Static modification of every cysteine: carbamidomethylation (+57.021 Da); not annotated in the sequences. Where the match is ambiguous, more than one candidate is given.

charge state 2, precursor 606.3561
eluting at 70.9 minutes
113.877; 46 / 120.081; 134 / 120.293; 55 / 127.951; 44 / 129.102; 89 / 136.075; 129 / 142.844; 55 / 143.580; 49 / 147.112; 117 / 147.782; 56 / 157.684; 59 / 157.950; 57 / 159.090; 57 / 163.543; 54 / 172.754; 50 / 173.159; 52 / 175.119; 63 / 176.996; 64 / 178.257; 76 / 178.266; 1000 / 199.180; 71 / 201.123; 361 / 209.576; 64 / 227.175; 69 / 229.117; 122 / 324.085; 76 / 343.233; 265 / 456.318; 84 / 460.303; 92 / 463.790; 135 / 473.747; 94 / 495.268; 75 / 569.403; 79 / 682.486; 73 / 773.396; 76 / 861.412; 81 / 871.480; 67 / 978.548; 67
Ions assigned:
a_2 201.123
y_3 343.233
y_8++ 463.790
b_2 229.117
y_1 147.112
y_1-H2O 129.102
y_4 456.318
y_5 569.403
y_6 682.486
Match: DLGPM[+15.9949]ILLPVK (99%)
Mods: oxidation on M5
Monoisotopic mass: 1210.6995 Da
Mass error: -1.6 ppm
Backbone bonds with an ion: 7 of 10
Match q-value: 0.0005
From protein: Microtubule associated protein 6 (MAP6, A0A8I5NZJ8)

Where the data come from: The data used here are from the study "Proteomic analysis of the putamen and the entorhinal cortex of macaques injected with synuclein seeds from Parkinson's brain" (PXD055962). Experimental condition: organism: Papio (baboon). The peptides come from proteins digested with trypsin. The peptide ions were fragmented by HCD; the mass spectrometer was Orbitrap Fusion Lumos.